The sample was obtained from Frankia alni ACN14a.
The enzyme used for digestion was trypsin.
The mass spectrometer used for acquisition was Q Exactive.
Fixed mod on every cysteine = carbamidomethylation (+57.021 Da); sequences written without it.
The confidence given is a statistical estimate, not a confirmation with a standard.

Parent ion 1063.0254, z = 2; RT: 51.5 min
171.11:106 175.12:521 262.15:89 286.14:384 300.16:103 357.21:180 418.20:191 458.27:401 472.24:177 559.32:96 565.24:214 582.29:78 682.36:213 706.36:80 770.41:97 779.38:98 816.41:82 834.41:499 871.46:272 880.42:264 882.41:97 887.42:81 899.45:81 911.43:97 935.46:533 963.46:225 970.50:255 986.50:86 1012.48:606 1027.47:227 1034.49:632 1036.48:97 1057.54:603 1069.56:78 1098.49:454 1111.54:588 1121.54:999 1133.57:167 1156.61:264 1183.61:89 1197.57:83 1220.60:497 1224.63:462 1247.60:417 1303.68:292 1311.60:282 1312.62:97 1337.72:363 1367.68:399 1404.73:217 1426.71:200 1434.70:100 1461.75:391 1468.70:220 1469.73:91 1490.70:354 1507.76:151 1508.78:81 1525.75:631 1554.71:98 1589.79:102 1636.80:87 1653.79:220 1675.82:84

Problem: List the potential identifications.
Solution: LGETAQGTFVWTGAM(ox)TPVSR - almost certain, 99%

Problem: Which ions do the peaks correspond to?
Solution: 1121.54 is y10, 1525.75 is y14, 1057.54 is y10-CH4SO, 935.46 is y9, 175.12 is y1, 834.41 is y8, 1220.60 is y11, 458.27 is y4, 1367.68 is y12, 1461.75 is y14-CH4SO, 1303.68 is y12-CH4SO, 871.46 is y9-CH4SO, 1156.61 is y11-CH4SO, 1468.70 is y13, 1653.79 is y15, 1404.73 is y13-CH4SO, 472.24 is b5, 1507.76 is y14-H2O, 171.11 is b2, 300.16 is b3, 770.41 is y8-CH4SO, 559.32 is y5, 262.15 is y2, 1636.80 is y15-NH3, 986.50 is b10-H2O, 816.41 is y8-H2O, 887.42 is b9-H2O, 706.36 is y6, 582.29 is b6-H2O
Probably co-isolated: LGDVGQGWNVAM(ox)TTLM(ox)NER, charge 2, m/z 1062.49; its peaks: 286.14 is b3, 418.20 is y3, 565.24 is y4, 779.38 is y6, 880.42 is y7, 1098.49 is y9, 1197.57 is y10, 1311.60 is y11, 1554.71 is y13